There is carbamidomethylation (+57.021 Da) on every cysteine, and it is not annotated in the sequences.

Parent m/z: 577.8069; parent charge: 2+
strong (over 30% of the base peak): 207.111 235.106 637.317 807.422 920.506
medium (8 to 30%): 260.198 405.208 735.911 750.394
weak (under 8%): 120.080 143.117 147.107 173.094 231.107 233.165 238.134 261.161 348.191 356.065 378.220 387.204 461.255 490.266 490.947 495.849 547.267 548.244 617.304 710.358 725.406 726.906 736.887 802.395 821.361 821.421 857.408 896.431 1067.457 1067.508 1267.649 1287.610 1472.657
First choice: SFLGIFDDLK, secure, 99%
Calculated monoisotopic mass: 1153.6019 Da | Explained intensity: 80% | Bonds covered: 5 of 9 | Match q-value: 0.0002 | Residues the ladder does not order: S1-F2, F6-D8, L9-K10
Ion assignments: imm(F) 120.08; a2 207.11; int FL-CO 233.17; b2 235.11; y2 260.20; int FL 261.16; b3 348.19; b4-H2O 387.20; b4 405.21; y5 637.32; y6 750.39; y7 807.42; y8 920.51

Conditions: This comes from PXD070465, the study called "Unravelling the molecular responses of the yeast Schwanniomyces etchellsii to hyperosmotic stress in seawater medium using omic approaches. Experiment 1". Conditions of this sample: organism: Schwanniomyces etchellsii; strain: CECT 11406; material: yeast cells. Protein cleavage by trypsin. Data acquired on TripleTOF 6600+.